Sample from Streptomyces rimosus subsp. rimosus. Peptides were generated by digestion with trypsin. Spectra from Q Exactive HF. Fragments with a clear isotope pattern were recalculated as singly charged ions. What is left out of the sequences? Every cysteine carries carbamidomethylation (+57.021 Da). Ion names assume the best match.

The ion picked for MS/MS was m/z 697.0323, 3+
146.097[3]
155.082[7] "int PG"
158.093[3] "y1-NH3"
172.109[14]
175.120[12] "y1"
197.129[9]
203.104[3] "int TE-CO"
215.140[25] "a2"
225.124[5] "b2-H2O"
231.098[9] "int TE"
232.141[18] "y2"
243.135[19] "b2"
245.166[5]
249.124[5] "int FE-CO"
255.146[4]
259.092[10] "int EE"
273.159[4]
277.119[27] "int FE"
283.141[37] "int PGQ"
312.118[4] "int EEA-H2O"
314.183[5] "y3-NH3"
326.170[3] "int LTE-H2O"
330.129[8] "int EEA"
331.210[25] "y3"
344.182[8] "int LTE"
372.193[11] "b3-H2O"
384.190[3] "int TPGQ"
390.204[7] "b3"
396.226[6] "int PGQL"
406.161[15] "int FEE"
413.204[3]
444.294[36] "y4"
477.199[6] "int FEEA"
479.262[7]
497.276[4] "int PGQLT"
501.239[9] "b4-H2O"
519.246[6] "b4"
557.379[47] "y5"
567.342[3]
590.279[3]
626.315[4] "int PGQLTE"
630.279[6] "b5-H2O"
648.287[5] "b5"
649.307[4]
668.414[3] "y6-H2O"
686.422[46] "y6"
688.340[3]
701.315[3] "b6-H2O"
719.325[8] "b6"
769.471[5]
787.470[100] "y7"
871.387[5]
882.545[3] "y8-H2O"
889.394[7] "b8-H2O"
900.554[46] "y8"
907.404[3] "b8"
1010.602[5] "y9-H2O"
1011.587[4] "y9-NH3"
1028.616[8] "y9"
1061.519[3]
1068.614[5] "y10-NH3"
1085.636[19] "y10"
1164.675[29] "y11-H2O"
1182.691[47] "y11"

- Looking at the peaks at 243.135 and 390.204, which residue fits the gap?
  For a gap of 147.069, the match is phenylalanine (F), with residue mass 147.068.

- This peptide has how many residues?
  Number of residues: 19.

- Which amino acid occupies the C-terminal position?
  That is arginine (R).

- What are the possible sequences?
  ELFEEASTPGQLTELIVGR (99%)